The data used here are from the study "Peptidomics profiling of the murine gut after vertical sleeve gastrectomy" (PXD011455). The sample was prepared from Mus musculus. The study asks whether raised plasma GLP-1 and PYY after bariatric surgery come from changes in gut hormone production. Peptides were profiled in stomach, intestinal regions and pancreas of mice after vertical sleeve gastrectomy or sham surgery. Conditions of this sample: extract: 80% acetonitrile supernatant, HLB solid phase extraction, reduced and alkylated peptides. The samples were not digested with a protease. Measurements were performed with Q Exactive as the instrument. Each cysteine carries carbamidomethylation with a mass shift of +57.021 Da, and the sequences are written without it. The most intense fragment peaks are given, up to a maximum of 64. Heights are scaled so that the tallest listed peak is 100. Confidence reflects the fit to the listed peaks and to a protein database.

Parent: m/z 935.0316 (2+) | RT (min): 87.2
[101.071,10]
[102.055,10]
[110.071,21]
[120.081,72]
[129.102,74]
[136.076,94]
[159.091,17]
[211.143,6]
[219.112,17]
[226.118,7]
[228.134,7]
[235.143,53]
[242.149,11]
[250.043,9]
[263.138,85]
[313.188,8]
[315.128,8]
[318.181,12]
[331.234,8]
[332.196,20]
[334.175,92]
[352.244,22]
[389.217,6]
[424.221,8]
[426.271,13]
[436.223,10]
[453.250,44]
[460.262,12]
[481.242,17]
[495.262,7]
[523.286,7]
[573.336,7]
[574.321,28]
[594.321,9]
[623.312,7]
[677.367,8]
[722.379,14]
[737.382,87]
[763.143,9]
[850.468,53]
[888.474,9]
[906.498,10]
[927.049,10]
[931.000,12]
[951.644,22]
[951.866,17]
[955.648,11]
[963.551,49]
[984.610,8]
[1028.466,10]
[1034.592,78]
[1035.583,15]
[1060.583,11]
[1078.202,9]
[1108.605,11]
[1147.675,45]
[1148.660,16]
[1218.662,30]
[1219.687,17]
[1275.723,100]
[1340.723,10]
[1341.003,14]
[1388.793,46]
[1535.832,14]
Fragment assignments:
331.234 → y3
574.321 → y5
737.382 → y6
850.468 → y7
963.551 → y8
1034.592 → y9
1147.675 → y10
1275.723 → y12
1388.793 → y13
263.138 → b2
334.175 → b3
481.242 → b4
594.321 → b5
722.379 → b7
906.498 → b9
129.102 → y1-H2O
235.143 → a2
453.250 → a4
219.112 → internal AF
242.149 → internal LGA
313.188 → internal GALA
315.128 → internal NEA
318.181 → internal VAF
332.196 → internal AFL
389.217 → internal AFLG
102.055 → imm(E)
120.081 → imm(F)
136.076 → imm(Y)
Call: YVAFLGALALIYNEALK - 0.99
Mass error: +2.1 ppm; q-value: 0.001; Protein: Protein S100-A6 (S100a6, P14069); Order not fixed by the main ion series: Y1-V2, G6-A7, N13-E14, A15-K17